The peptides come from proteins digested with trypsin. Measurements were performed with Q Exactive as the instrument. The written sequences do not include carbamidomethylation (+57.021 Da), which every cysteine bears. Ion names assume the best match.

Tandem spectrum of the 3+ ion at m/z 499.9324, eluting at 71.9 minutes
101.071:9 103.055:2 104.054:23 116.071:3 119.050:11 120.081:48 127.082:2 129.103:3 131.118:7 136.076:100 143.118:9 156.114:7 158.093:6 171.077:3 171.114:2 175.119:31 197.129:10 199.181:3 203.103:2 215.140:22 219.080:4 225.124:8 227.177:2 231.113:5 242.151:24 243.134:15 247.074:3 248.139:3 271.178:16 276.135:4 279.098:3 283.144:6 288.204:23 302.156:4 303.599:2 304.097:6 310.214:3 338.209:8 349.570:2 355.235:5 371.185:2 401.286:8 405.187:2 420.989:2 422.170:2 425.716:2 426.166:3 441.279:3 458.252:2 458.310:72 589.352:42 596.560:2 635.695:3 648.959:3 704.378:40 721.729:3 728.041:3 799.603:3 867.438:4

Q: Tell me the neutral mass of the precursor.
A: 1496.775 Da, the result of (m/z minus 1.00728) times 3.

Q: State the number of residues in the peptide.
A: Peptide length = 12 residues.

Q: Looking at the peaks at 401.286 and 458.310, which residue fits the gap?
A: The difference is 57.024, which corresponds to glycine (G), residue mass 57.021.

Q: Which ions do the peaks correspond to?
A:
175.119: y1 +R
288.204: y2 +I
401.286: y3 +I
458.310: y4 +G
589.352: y5 +M
704.378: y6 +D
867.438: y7 +Y
243.134: b2 +EL
158.093: y1-NH3
271.178: y2-NH3
441.279: y4-NH3
425.716: y7-NH3 2+
225.124: b2-H2O
338.209: b3-H2O
215.140: a2
143.118: internal GI-CO
171.114: internal GI
199.181: internal LL-CO
219.080: internal DM-CO
227.177: internal LL
242.151: internal LQ
247.074: internal DM
248.139: internal QF-CO
276.135: internal QF
279.098: internal YD
302.156: internal MGI
304.097: internal DMG
355.235: internal LLQ
426.166: internal FYD
101.071: imm Q
104.054: imm M
120.081: imm F
136.076: imm Y

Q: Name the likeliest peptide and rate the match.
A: ELLQFYDMGIIR, probability 99%

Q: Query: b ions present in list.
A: b2.